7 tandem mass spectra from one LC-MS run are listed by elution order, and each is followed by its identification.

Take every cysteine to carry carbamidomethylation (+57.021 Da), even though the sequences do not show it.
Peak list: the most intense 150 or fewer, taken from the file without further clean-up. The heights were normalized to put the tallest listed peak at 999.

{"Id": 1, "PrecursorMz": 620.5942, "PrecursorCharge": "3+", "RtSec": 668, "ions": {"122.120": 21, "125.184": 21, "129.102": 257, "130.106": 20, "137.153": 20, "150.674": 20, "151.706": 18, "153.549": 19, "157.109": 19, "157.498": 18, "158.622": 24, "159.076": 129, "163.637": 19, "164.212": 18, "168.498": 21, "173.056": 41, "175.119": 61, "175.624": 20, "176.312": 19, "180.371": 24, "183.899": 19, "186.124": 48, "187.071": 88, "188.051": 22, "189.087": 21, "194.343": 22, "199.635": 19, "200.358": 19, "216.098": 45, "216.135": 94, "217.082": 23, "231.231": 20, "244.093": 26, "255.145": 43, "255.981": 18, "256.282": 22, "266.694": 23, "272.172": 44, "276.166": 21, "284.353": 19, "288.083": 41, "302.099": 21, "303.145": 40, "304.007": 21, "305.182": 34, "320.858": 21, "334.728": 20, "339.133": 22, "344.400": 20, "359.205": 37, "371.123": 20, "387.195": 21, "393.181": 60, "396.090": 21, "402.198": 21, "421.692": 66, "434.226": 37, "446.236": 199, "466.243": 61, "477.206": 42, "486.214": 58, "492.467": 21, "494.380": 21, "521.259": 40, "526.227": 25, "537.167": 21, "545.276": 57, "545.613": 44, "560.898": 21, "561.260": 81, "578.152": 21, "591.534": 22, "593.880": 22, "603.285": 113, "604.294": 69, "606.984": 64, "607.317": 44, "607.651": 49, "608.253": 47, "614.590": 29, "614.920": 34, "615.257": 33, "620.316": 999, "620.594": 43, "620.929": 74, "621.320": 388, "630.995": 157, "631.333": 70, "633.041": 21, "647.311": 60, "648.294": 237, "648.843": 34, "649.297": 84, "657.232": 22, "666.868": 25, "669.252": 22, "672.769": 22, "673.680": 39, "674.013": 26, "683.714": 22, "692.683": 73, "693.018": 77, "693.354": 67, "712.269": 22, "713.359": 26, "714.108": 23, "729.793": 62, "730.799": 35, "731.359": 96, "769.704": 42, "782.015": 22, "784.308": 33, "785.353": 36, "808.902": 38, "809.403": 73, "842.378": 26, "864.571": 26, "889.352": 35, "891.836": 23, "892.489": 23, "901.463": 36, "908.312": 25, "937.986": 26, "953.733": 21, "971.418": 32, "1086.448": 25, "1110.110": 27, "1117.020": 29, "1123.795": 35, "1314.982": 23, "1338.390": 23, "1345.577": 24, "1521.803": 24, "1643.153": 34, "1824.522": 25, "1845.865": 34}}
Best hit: DASKNEEDEGHSN(deam)SSPR
Estimated probability: 0.99
Not ruled out: nothing close
Intensity explained: 26%
Source protein: Heterogeneous nuclear ribonucleoprotein D0 (HNRNPD, Q14103)
Protein's organism: Homo sapiens
Marked peaks: 648.294 [y6], 446.236 [y4], 159.076 [a2], 187.071 [b2], 649.297 [y6 isotope], 561.260 [y5], 620.929 [prec^3 isotope], 421.692 [y8^2], 729.793 [y13^2], 175.119 [y1], 393.181 [y7^2], 486.214 [y9^2], 608.253 [y11^2], 272.172 [y2], 620.594 [prec^3], 255.145 [y2-NH3], 477.206 [y9-H2O^2], 359.205 [y3], 785.353 [y7], 889.352 [b8], 614.920 [prec-H2O^3 isotope], 615.257 [prec-H2O^3 2nd isotope], 971.418 [y9], 614.590 [prec-H2O^3], 842.378 [y8], 1086.448 [y10], 672.769 [y12^2], 402.198 [b4], 302.099 [internal DEG], 157.109 [y1-H2O]

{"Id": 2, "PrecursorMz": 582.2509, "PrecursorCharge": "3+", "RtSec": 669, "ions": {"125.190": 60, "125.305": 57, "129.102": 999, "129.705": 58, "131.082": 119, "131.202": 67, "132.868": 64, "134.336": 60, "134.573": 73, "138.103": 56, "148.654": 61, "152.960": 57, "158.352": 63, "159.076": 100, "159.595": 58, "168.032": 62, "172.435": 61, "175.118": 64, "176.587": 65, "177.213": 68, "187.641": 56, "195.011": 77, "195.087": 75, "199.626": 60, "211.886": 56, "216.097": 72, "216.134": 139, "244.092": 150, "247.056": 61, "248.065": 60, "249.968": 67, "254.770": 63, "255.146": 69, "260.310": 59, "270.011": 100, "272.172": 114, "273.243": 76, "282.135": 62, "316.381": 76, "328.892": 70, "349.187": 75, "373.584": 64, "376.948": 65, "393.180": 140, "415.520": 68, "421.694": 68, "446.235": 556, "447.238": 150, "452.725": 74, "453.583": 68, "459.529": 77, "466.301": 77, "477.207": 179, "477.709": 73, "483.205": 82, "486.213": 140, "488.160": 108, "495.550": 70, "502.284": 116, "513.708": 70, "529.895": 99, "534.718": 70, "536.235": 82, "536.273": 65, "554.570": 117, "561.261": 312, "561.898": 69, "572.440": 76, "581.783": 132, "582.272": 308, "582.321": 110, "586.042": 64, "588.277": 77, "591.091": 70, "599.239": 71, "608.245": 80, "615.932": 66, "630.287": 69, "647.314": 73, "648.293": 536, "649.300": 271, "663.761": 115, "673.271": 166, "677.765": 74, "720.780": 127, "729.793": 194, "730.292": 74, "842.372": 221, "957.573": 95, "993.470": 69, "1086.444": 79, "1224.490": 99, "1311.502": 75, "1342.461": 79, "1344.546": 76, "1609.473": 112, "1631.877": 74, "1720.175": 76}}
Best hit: ASKNEEDEGHSN(deam)SSPR
Estimated probability: 0.99
Not ruled out: nothing close
Intensity explained: 38%
Source protein: Heterogeneous nuclear ribonucleoprotein D0 (HNRNPD, Q14103)
Protein's organism: Homo sapiens
Marked peaks: 446.235 [y4], 648.293 [y6], 561.261 [y5], 649.300 [y6 isotope], 842.372 [y8], 729.793 [y13^2], 477.207 [y9-H2O^2], 447.238 [y4 isotope], 486.213 [y9^2], 393.180 [y7^2], 720.780 [y13-H2O^2], 131.082 [a2], 663.761 [y12-H2O^2], 272.172 [y2], 488.160 [internal NEED], 159.076 [b2], 608.245 [y11^2], 1086.444 [y10], 730.292 [y13^2 isotope], 477.709 [y9-H2O^2 isotope], 599.239 [y11-H2O^2], 534.718 [y10-H2O^2], 630.287 [y6-H2O], 255.146 [y2-NH3], 421.694 [y8^2], 175.118 [y1]

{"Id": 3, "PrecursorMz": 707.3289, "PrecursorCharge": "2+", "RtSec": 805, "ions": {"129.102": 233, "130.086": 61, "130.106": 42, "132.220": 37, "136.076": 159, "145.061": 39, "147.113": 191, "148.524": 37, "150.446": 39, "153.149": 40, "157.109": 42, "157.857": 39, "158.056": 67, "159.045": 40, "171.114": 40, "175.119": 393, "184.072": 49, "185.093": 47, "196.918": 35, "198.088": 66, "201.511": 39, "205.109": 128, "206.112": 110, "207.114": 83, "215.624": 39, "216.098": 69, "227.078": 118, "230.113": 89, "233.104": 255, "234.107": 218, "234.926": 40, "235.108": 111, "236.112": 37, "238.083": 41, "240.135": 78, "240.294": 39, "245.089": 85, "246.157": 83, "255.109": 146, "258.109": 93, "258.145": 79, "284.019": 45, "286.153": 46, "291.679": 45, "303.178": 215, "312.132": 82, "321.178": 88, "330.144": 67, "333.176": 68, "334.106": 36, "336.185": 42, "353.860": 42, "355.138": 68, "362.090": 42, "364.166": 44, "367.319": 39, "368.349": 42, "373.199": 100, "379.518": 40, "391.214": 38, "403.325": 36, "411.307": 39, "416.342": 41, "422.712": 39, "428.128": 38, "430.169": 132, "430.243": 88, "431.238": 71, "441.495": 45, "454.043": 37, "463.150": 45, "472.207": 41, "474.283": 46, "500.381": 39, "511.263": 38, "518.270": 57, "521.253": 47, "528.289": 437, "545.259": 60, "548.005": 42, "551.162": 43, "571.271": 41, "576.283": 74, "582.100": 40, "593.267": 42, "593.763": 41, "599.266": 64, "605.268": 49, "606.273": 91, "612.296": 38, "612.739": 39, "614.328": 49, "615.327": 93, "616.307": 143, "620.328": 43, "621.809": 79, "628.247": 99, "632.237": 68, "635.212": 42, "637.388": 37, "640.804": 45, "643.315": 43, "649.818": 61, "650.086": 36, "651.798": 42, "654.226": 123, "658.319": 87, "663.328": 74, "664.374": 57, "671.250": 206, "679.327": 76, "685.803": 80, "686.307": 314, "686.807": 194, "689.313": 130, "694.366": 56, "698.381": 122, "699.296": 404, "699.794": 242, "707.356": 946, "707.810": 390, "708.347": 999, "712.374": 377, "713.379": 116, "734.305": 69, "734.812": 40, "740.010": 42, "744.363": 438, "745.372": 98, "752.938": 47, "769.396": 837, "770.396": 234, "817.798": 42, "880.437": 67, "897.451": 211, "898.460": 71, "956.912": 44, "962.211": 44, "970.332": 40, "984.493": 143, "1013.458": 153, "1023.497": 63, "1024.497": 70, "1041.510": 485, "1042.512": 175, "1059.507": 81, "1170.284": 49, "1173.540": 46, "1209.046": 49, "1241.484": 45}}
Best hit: (carb)-GGSQGSQGPSPQGAR
Estimated probability: 0.99
Not ruled out: nothing close
Intensity explained: 30%
Source protein: Non-structural maintenance of chromosomes element 3 homolog (NSMCE3, Q96MG7)
Protein's organism: Homo sapiens
Marked peaks: 769.396 [y8], 1041.510 [y11], 528.289 [y5], 175.119 [y1], 712.374 [y7], 770.396 [y8 isotope], 303.178 [y3], 897.451 [y9], 1042.512 [y11 isotope], 984.493 [y10], 430.169 [b5], 227.078 [b3-H2O], 713.379 [y7 isotope], 615.327 [y6], 245.089 [b3], 246.157 [y2], 576.283 [y12-H2O^2], 431.238 [y4], 898.460 [y9 isotope], 1024.497 [y11-H2O isotope], 355.138 [b4-H2O], 158.056 [b2], 880.437 [y9-NH3], 330.144 [internal GSQG], 1023.497 [y11-H2O], 694.366 [y7-H2O], 521.253 [y11^2], 286.153 [y3-NH3], 157.109 [y1-H2O], 511.263 [y5-NH3]

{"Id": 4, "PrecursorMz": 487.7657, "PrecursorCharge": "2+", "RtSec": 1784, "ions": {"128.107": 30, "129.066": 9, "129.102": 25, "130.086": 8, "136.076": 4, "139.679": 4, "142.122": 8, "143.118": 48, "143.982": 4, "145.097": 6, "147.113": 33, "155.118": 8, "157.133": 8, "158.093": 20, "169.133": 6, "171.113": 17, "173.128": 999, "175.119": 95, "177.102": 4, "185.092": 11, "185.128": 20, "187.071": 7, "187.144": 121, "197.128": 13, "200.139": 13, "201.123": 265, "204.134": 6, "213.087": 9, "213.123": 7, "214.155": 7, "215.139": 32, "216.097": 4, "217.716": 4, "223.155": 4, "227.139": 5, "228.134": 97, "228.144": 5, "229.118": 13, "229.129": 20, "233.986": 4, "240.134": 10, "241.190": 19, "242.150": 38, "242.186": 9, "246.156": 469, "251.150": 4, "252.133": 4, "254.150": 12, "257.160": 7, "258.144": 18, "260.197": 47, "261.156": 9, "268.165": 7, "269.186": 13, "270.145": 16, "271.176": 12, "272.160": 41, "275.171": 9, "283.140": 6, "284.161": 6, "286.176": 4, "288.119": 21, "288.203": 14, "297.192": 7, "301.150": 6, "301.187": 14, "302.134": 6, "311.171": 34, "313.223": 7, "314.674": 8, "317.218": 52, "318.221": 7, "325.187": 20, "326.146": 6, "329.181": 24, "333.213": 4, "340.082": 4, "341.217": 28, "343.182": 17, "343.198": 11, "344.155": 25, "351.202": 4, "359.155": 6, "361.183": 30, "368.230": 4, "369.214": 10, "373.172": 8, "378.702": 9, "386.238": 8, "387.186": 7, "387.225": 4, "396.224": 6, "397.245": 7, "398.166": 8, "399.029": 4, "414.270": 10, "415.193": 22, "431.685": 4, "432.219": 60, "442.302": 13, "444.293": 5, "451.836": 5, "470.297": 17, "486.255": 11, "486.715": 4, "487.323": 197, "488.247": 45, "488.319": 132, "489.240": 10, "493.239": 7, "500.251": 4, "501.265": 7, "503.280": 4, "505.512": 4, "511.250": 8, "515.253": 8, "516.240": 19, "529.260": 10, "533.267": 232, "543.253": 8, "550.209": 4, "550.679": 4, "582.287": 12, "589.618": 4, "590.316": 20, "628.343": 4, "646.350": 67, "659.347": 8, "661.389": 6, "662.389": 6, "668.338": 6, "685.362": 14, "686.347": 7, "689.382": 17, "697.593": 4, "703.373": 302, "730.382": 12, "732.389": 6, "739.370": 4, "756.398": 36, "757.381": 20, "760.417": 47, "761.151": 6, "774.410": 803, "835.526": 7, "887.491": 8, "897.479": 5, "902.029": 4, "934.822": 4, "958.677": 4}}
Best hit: SIAGLTADAR
Estimated probability: 0.99
Not ruled out: nothing close
Intensity explained: 74%
Source protein: Proteasome subunit alpha type-1 (PSMA1, P25786)
Protein's organism: Homo sapiens
Marked peaks: 173.128 [a2], 774.410 [y8], 246.156 [y2], 703.373 [y7], 201.123 [b2], 533.267 [y5], 187.144 [internal LT-CO], 175.119 [y1], 646.350 [y6], 432.219 [y4], 143.118 [internal GL-CO], 272.160 [b3], 242.150 [internal IAG], 756.398 [y8-H2O], 311.171 [b4-H2O], 215.139 [internal LT], 361.183 [y3], 344.155 [y3-NH3], 329.181 [b4], 415.193 [y4-NH3], 288.119 [internal TAD], 158.093 [y1-NH3], 757.381 [y8-NH3], 229.129 [y2-NH3], 185.128 [internal IA], 516.240 [y5-NH3], 343.182 [y7-H2O^2], 171.113 [internal GL], 301.187 [a4], 685.362 [y7-H2O], 197.128 [internal LT-H2O], 254.150 [b3-H2O], 343.198 [internal AGLT], 129.066 [internal AG], 378.702 [y8-H2O^2], 887.491 [y9], 515.253 [y5-H2O], 157.133 [internal IA-CO], 314.674 [y6-H2O^2], 268.165 [internal LTA-H2O], 686.347 [y7-NH3], 187.071 [internal AD], 359.155 [internal TADA], 228.144 [y2-H2O], 286.176 [internal LTA], 628.343 [y6-H2O]

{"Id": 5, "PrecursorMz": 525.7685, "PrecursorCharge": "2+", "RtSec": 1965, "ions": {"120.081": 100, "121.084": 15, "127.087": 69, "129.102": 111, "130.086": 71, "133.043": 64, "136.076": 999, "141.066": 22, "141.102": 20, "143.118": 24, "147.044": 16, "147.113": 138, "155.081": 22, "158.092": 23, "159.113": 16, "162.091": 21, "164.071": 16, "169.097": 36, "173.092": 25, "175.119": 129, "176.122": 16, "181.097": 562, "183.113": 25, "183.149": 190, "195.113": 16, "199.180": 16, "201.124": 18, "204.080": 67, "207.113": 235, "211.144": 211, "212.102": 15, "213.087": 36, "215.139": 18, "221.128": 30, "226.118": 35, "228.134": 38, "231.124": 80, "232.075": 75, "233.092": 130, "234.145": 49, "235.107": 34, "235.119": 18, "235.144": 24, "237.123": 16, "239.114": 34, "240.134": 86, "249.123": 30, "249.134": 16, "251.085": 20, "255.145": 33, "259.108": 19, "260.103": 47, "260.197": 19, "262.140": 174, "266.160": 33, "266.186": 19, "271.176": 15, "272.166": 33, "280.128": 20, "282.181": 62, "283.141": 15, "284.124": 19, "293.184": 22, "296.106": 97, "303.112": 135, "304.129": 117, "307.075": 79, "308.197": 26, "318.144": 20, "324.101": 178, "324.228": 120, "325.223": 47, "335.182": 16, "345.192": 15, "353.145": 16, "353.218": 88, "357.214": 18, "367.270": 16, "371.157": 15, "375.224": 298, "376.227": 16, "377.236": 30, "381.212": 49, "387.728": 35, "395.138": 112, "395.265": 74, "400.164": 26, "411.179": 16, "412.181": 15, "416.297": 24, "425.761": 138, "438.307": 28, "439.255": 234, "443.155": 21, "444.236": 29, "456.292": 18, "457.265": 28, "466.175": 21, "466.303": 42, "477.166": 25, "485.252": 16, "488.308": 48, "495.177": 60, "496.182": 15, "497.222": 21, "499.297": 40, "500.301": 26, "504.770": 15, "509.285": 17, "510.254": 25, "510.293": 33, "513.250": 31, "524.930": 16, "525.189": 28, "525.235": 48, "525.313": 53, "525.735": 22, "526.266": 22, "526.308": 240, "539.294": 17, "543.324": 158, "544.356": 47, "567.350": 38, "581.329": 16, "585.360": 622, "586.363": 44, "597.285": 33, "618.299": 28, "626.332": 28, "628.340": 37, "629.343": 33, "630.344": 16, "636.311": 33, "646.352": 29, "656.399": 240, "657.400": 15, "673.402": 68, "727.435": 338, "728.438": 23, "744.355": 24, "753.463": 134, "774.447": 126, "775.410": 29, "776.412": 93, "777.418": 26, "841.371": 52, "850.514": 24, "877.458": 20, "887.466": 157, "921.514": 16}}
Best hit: YCAAPILDK
Estimated probability: 0.99
Not ruled out: nothing close
Intensity explained: 46%
Source protein: Leupaxin (LPXN, O60711)
Protein's organism: Homo sapiens
Marked peaks: 136.076 [immonium Y], 585.360 [y5], 727.435 [y7], 375.224 [y3], 656.399 [y6], 439.255 [internal PILD], 324.101 [b2], 262.140 [y2], 887.466 [y8], 147.113 [y1], 303.112 [internal CAA], 324.228 [internal PIL], 395.138 [b3], 129.102 [y1-H2O], 296.106 [a2], 353.218 [internal AAPI], 240.134 [internal AAP], 395.265 [internal APIL], 130.086 [y1-NH3], 133.043 [immonium C(cam)], 282.181 [internal API], 488.308 [y4], 586.363 [y5 isotope], 567.350 [y5-H2O], 444.236 [y8^2], 400.164 [internal CAAP], 728.438 [y7 isotope], 293.184 [y5^2], 466.175 [b4], 357.214 [y3-H2O], 376.227 [y3 isotope], 657.400 [y6 isotope]

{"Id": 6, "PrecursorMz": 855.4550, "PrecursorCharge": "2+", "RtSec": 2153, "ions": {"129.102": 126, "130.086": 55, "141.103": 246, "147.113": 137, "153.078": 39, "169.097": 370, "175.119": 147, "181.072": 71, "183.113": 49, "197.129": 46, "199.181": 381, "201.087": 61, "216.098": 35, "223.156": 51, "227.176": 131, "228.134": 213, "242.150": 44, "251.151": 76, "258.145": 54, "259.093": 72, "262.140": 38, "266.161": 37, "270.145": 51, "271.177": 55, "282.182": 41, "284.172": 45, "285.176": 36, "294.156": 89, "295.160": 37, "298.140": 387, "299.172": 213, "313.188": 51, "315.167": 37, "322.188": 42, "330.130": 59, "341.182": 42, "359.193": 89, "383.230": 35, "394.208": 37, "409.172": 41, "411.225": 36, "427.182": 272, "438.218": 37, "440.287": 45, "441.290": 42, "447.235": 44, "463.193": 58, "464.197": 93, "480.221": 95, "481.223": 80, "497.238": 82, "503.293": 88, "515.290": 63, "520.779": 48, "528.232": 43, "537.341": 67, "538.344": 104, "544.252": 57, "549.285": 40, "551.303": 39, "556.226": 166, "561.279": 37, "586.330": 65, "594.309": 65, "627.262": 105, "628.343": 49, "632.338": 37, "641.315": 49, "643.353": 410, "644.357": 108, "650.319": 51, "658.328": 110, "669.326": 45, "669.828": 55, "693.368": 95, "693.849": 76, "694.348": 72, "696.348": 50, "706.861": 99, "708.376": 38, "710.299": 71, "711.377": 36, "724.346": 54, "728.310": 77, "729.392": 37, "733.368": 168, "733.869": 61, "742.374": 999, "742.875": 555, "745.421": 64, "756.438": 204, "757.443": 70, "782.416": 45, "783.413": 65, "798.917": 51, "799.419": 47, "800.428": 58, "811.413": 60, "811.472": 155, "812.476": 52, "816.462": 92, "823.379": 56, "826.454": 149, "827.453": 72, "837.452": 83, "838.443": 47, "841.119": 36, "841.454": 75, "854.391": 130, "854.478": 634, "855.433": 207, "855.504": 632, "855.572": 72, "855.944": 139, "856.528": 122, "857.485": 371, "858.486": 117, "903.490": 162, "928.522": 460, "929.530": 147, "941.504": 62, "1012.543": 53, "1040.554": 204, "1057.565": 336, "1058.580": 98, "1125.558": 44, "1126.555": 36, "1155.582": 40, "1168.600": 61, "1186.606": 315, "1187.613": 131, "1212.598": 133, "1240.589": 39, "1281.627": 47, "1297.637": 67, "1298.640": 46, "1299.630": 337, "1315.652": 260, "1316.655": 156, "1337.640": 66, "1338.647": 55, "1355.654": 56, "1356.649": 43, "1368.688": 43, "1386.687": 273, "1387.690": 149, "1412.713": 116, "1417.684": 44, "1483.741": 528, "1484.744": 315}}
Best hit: LLPAEEEATLGARPDK
Estimated probability: 0.99
Not ruled out: nothing close
Intensity explained: 54%
Source protein: Capping protein, Arp2/3 and myosin-I linker protein 2 (CARMIL2, Q6F5E8)
Protein's organism: Homo sapiens
Marked peaks: 742.374 [y14^2], 742.875 [y14^2 isotope], 1483.741 [y14], 928.522 [y9], 643.353 [y6], 298.140 [internal PAE], 199.181 [a2], 857.485 [y8], 169.097 [internal PA], 1057.565 [y10], 1186.606 [y11], 1484.744 [y14 isotope], 1386.687 [y13], 427.182 [internal PAEE], 1315.652 [y12], 141.103 [internal PA-CO], 756.438 [y7], 733.368 [y14-H2O^2], 556.226 [internal PAEEE], 1316.655 [y12 isotope], 1387.690 [y13 isotope], 929.530 [y9 isotope], 147.113 [y1], 1187.613 [y11 isotope], 227.176 [b2], 129.102 [y1-H2O], 858.486 [y8 isotope], 658.328 [y12^2], 644.357 [y6 isotope], 627.262 [internal PAEEEA], 359.193 [y3], 693.849 [y13^2], 694.348 [y13^2 isotope], 259.093 [internal EE], 757.443 [y7 isotope], 1297.637 [y12-H2O], 586.330 [y5], 515.290 [y4], 1168.600 [y11-H2O], 201.087 [internal AE], 733.869 [y14-H2O^2 isotope], 330.130 [internal AEE], 130.086 [y1-NH3], 798.917 [y15^2], 799.419 [y15^2 isotope], 1298.640 [y12-H2O isotope], 242.150 [internal LGA], 1368.688 [y13-H2O], 341.182 [y3-H2O], 282.182 [internal LPA], 262.140 [y2], 411.225 [internal LPAE]

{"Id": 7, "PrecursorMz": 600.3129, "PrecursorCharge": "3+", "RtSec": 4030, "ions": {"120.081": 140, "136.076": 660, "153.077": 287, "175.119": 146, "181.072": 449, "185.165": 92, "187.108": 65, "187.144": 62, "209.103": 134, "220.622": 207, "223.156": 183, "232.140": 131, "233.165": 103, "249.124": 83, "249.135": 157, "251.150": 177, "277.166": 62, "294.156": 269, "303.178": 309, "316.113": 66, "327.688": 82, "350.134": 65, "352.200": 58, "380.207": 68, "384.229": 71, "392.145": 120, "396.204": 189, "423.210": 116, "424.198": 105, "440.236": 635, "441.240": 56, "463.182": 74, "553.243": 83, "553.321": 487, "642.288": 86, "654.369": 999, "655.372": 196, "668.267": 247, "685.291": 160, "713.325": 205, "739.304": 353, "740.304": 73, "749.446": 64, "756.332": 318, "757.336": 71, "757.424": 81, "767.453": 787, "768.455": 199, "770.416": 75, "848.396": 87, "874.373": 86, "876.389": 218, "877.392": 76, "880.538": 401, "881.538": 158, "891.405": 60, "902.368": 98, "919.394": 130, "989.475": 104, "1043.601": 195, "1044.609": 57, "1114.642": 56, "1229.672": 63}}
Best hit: (carb)-HLFEDAYLLTLHAGR
Estimated probability: 0.99
Not ruled out: nothing close
Intensity explained: 76%
Source protein: Histone H3-like centromeric protein A (CENPA, P49450)
Protein's organism: Homo sapiens
Marked peaks: 654.369 [y6], 767.453 [y7], 136.076 [immonium Y], 440.236 [y4], 553.321 [y5], 181.072 [b1], 880.538 [y8], 756.332 [b6], 303.178 [y3], 153.077 [a1], 294.156 [b2], 220.622 [y4^2], 768.455 [y7 isotope], 655.372 [y6 isotope], 1043.601 [y9], 223.156 [internal LH-CO], 251.150 [internal LH], 685.291 [b5], 881.538 [y8 isotope], 175.119 [y1], 120.081 [immonium F], 209.103 [internal HA], 232.140 [y2], 919.394 [b7], 392.145 [internal FED], 423.210 [b3-H2O], 327.688 [y6^2], 463.182 [internal FEDA], 384.229 [y7^2], 757.336 [b6 isotope], 316.113 [internal EDA], 350.134 [internal DAY], 749.446 [y7-H2O], 1229.672 [y11], 277.166 [y5^2], 891.405 [a7], 352.200 [internal TLH], 1044.609 [y9 isotope], 1114.642 [y10], 441.240 [y4 isotope]

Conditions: The sample originates from Homo sapiens. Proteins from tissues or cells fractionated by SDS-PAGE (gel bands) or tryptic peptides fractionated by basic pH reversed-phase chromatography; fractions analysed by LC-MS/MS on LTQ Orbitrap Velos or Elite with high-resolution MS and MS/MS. Fragmentation type: HCD.